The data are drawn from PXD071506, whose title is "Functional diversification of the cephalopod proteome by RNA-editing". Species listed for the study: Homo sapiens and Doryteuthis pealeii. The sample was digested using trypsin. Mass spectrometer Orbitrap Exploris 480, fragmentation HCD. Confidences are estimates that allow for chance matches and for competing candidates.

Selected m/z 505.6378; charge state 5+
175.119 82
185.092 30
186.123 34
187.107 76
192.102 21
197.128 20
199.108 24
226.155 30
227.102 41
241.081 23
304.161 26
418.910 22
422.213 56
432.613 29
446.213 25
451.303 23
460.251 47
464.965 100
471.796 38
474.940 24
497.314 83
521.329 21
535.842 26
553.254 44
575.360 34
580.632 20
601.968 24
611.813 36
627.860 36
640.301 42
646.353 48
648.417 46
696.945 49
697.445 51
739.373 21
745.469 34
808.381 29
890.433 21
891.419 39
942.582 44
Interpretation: HQGVMVGM[+15.9949]GQKDSYVGDEAQ[+0.9840]SKR, less likely
Peaks accounted for:
ion	m/z
y1	175.119
b4	422.213
b5	553.254
y8	891.419
b15-H2O^2+	808.381
y8^2+	446.213